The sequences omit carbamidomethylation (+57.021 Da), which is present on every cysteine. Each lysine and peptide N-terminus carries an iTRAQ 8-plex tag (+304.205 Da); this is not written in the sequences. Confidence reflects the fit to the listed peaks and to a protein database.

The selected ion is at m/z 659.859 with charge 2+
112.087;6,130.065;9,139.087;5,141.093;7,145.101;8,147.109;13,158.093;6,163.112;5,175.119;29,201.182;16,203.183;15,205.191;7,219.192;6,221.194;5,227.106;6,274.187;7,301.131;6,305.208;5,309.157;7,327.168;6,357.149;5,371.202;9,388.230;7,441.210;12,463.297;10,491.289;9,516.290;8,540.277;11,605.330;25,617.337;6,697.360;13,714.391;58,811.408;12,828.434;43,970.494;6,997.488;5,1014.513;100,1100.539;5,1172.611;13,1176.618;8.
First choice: WNPTQNVR - secure
Elemental formula: C51[13C]7H91N18[15N]O16
Backbone bonds with an ion: 7 of 7
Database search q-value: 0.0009
Observed mass: 1317.703 Da
Marked peaks: R-NH3 immonium 112.087; y1-NH3 158.093; y1 175.119; y2 274.187; internal PTQ-H2O 309.157; internal PTQ 327.168; y3-NH3 371.202; y3 388.230; internal NPTQ 441.210; a1 463.297; b1 491.289; y4 516.290; internal PTQNV 540.277; b2 605.330; y5 617.337; y6-NH3 697.360; y6 714.391; y7-NH3 811.408; y7 828.434

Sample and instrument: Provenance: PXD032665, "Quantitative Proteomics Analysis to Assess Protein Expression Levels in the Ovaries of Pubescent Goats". The sample was taken from Capra hircus. The sample: strain: Anhui white goat; material: ovary; itraq mix: prepubertal and pubertal ovaries. enzyme=trypsin. Note that the instrument was Q Exactive HF.